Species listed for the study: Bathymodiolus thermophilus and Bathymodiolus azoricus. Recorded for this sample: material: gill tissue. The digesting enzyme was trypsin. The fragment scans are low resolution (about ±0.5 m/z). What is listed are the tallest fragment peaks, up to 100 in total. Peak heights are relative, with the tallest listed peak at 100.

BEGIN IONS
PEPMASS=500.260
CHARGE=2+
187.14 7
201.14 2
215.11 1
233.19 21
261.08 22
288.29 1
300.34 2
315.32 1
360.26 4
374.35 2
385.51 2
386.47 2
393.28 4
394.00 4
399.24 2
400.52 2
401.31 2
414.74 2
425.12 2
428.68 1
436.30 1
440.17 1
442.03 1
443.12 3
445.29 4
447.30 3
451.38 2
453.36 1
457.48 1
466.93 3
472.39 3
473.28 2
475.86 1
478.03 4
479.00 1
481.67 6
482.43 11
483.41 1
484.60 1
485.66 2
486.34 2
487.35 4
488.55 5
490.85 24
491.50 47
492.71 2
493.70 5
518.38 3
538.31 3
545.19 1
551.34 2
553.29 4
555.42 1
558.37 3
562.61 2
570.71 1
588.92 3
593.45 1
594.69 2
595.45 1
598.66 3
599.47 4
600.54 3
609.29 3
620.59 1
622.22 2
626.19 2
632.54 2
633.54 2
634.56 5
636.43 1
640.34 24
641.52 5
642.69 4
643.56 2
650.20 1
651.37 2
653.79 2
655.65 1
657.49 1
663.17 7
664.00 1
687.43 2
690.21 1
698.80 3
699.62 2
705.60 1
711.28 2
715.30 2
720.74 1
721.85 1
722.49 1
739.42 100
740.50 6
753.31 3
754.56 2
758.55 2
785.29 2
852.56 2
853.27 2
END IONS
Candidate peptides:
  FIVSAGYDK [high]
Calculated monoisotopic mass: 998.5073 Da
Share of listed intensity explained: 53%
Backbone bonds with an ion: 4 of 8
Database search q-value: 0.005
Order taken from the database: F1-I2, G6-K9
Fragment assignments:
y4: 482.43
y5: 553.29
y6: 640.34
y7: 739.42
b2: 261.08
b3: 360.26
b4: 447.30
b5: 518.38
a2: 233.19
p-H2O²⁺: 491.50
y4+i: 483.41
y6+i: 641.52
y7+i: 740.50